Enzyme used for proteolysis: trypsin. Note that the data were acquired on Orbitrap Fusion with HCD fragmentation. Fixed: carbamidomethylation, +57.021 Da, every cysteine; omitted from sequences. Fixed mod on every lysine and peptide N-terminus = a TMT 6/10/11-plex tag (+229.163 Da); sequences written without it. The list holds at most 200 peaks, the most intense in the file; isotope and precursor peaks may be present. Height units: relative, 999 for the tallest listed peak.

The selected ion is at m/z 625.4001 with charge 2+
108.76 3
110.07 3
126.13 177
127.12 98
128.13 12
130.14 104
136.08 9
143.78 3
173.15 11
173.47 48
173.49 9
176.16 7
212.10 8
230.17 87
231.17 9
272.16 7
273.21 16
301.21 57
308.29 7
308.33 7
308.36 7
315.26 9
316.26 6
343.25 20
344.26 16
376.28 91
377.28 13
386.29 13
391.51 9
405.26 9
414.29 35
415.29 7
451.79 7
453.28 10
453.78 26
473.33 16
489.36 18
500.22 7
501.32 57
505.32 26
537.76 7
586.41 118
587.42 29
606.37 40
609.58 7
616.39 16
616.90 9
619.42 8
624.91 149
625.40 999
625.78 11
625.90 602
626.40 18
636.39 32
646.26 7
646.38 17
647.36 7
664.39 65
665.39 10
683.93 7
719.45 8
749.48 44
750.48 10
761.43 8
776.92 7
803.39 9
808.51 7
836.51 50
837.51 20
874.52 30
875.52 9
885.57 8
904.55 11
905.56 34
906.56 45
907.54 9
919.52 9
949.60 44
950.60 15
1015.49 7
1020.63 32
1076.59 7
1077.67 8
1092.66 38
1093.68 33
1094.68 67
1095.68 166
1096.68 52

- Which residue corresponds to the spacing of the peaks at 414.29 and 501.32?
  The distance between the peaks is 87.03, which fits the residue mass of serine (S), 87.03.

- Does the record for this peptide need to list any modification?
  No, nothing to report.

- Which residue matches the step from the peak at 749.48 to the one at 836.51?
  Between the peaks lies a gap of 87.03, matching serine (S), for which the residue mass is 87.03.

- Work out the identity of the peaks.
  y1 = 376.28 | y2 = 489.36 | y3 = 586.41 | y4 = 749.48 | y5 = 836.51 | y6 = 949.60 | b1 = 301.21 | b2 = 414.29 | b3 = 501.32 | b4 = 664.39 | b6 = 874.52 | b4-18 = 646.38 | a1 = 273.21 | a2 = 386.29 | a3 = 473.33 | a4 = 636.39 | p-18^2 = 616.39 | p^2 = 625.40 | imm Y = 136.08 | intact tag = 230.17 | tag reporter = 126.13 | tag reporter = 127.12 | tag reporter = 128.13 | tag reporter = 130.14 | intact tag 13C = 231.17 | y1 13C = 377.28 | b2 13C = 415.29 | y3 13C = 587.42 | p^2 13C = 625.90 | p^2 13C2 = 626.40 | b4 13C = 665.39 | y4 13C = 750.48 | y5 13C = 837.51 | b6 13C = 875.52 | y6 13C = 950.60

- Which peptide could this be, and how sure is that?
  - ALSYPIK (0.99)

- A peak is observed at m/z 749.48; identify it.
  At m/z 749.48 the ion is y4, which denotes the last 4 residues (YPIK), charge 1+.